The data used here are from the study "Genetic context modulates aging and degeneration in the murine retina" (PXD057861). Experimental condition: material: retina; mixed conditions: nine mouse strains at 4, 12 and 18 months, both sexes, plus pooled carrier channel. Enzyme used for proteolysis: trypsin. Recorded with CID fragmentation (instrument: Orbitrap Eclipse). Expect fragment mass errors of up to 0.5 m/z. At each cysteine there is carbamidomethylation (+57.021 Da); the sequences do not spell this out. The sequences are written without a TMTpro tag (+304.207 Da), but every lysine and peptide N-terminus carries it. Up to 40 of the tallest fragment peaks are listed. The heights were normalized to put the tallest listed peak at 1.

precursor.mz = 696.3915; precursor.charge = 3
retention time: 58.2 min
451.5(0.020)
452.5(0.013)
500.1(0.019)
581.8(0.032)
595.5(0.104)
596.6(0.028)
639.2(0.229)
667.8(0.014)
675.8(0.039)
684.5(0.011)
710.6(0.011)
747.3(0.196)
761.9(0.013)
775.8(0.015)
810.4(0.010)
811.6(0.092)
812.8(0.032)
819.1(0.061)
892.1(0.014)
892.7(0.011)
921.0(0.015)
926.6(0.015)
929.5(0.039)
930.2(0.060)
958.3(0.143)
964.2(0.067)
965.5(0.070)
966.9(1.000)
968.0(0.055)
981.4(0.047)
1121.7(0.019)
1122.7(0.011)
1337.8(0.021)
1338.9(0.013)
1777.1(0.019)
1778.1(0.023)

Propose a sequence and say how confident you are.
FNKYDTDGSK, 99%

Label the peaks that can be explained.
y1 451.5 | y3 595.5 | y5 811.6 | y6 926.6 | b4^2 581.8 | b5^2 639.2 | b7^2 747.3 | y3+i 596.6 | y5+i 812.8

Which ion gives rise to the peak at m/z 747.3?
The peak at m/z 747.3 is assigned to b7^2, which represents the first 7 residues (FNKYDTD), charge 2+.

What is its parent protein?
Actin-related protein 3 (Actr3, Q99JY9), residues 242 to 251.